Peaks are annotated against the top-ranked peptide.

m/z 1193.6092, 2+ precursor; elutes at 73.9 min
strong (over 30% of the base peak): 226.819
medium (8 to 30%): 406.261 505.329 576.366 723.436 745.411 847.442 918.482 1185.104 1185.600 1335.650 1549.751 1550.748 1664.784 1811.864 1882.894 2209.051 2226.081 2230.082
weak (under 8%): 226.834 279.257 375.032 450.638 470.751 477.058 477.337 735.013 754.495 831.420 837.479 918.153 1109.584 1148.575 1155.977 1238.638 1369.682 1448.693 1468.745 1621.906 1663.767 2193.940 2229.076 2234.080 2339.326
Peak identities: 847.442 is y8, 918.482 is y9 +A, 1148.575 is y11 +MV, 1448.693 is y14 +NGE, 1549.751 is y15 +T, 1663.767 is y16 +N, 406.261 is b1 +(+304.21)-T, 505.329 is b2 +V, 576.366 is b3 +A, 723.436 is b4 +F, 837.479 is b5 +N, 1109.584 is b8 +TNG, 1238.638 is b9 +E, 1369.682 is b10 +M, 1468.745 is b11 +V, 477.337 is a2, 1185.104 is precursor-17^2, 1185.600 is precursor-17^2+i, 1550.748 is y15+i, 1664.784 is y16+i
Interpretation: (+304.21)-TVAFNTNGEMVAPNGSIGFR [very high, 99%]
Modified residues: a TMTpro tag on the N-terminus
Formula: C98[13C]7H165N27[15N]2O32S
Theoretical neutral mass: 2385.2072 Da
Error: -1.4 ppm
Bonds covered: 11 of 19
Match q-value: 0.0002
Observed mass: 2385.204 Da
Order not fixed by the main ion series: N7-G8, P13-R20

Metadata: The digestion used trypsin. These spectra were measured on Orbitrap Fusion Lumos.